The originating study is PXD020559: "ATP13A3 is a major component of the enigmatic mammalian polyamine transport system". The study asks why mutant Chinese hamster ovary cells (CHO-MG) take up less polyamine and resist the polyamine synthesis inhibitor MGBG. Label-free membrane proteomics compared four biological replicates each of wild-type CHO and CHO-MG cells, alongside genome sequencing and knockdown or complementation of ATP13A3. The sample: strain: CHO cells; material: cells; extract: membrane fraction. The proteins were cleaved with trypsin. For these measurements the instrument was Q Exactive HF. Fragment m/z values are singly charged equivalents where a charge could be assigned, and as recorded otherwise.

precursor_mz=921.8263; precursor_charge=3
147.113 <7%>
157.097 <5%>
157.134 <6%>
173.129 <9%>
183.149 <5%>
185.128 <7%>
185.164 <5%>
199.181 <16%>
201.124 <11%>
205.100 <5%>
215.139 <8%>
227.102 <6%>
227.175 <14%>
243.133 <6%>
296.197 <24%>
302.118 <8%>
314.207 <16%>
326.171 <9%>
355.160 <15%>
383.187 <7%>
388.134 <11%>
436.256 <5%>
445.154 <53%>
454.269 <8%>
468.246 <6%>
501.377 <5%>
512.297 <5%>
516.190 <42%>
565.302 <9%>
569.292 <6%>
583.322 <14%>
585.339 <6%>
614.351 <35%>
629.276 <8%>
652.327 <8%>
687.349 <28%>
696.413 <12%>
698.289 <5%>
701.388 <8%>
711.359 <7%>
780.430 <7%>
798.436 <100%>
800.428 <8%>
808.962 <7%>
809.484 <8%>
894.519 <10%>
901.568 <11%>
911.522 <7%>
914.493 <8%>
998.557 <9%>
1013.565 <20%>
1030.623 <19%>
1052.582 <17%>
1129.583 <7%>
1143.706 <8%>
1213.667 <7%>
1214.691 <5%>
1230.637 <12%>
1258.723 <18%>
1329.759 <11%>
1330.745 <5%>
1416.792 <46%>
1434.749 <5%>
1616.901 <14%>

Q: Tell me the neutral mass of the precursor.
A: In daltons, 2762.457, from (m/z − 1.00728) × 3.

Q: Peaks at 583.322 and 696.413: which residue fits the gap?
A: The two peaks differ by 113.091; this matches leucine or isoleucine (L/I), residue mass 113.084.

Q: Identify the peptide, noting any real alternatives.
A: AILGPMLLDQPLDGVTMSLPSPEQLK (high)

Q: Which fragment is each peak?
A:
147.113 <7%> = y1+
157.097 <5%> = unknown
157.134 <6%> = a2+
173.129 <9%> = unknown
183.149 <5%> = unknown
185.128 <7%> = b2+
185.164 <5%> = unknown
199.181 <16%> = unknown
201.124 <11%> = unknown
205.100 <5%> = unknown
215.139 <8%> = unknown
227.102 <6%> = unknown
227.175 <14%> = unknown
243.133 <6%> = unknown
296.197 <24%> = unknown
302.118 <8%> = unknown
314.207 <16%> = unknown
326.171 <9%> = int. PLD
355.160 <15%> = int. PEQ
383.187 <7%> = unknown
388.134 <11%> = unknown
436.256 <5%> = unknown
445.154 <53%> = unknown
454.269 <8%> = unknown
468.246 <6%> = int. PEQL
501.377 <5%> = unknown
512.297 <5%> = unknown
516.190 <42%> = unknown
565.302 <9%> = y10++
569.292 <6%> = unknown
583.322 <14%> = b6+
585.339 <6%> = unknown
614.351 <35%> = y5+
629.276 <8%> = unknown
652.327 <8%> = int. PSPEQL
687.349 <28%> = unknown
696.413 <12%> = b7+
698.289 <5%> = unknown
701.388 <8%> = y6+
711.359 <7%> = unknown
780.430 <7%> = y7-H2O+
798.436 <100%> = y7+
800.428 <8%> = unknown
808.962 <7%> = unknown
809.484 <8%> = b8+
894.519 <10%> = unknown
901.568 <11%> = unknown
911.522 <7%> = y8+
914.493 <8%> = unknown
998.557 <9%> = y9+
1013.565 <20%> = unknown
1030.623 <19%> = unknown
1052.582 <17%> = b10+
1129.583 <7%> = y10+
1143.706 <8%> = unknown
1213.667 <7%> = unknown
1214.691 <5%> = unknown
1230.637 <12%> = y11+
1258.723 <18%> = unknown
1329.759 <11%> = unknown
1330.745 <5%> = unknown
1416.792 <46%> = unknown
1434.749 <5%> = b14+
1616.901 <14%> = unknown

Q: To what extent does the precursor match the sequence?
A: The error is -1.0 ppm relative to the theoretical m/z of 921.8272.

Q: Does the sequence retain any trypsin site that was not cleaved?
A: Zero missed sites.

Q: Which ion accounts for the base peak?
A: The peak at m/z 798.436 is assigned to y7+, which represents the last 7 residues (PSPEQLK), charge 1+.